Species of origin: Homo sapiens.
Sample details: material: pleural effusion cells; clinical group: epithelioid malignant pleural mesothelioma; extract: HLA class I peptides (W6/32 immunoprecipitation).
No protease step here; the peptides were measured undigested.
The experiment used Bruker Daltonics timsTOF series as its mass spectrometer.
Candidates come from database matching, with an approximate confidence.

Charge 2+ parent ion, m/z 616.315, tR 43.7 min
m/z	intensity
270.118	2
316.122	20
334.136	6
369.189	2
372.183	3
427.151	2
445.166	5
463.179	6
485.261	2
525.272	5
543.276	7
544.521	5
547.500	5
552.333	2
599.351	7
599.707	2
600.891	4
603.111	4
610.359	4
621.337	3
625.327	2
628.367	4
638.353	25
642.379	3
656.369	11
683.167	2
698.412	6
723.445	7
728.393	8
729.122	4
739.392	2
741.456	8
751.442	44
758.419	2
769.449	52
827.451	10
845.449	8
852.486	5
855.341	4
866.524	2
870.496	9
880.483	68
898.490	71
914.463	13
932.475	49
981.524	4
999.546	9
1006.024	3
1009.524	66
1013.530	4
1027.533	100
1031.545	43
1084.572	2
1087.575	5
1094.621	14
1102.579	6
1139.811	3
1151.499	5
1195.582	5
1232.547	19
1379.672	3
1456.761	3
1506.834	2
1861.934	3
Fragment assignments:
y2: 334.136
y3: 463.179
y6: 845.449
y7: 932.475
y8: 1031.545
y9: 1102.579
b5: 543.276
b6: 656.369
b7: 769.449
b8: 898.490
b9: 1027.533
y2-H2O: 316.122
y3-H2O: 445.166
y7-H2O: 914.463
y8-H2O: 1013.530
y9-H2O: 1084.572
b5-H2O: 525.272
b6-H2O: 638.353
b7-H2O: 751.442
b8-H2O: 880.483
b9-H2O: 1009.524
a6: 628.367
a7: 741.456
a8: 870.496
a9: 999.546
int ILEE: 485.261
Best match: EAVSRILEEW
Match confidence: confident, 99%
PTMs: none
Monoisotopic mass: 1230.6245 Da
Share of listed intensity explained: 79%
Backbone bonds with an ion: 9 of 9
Protein: WW domain-containing oxidoreductase (WWOX, Q9NZC7)
Position in protein: 163-172
Organism: Homo sapiens
Stretches of unproven order: none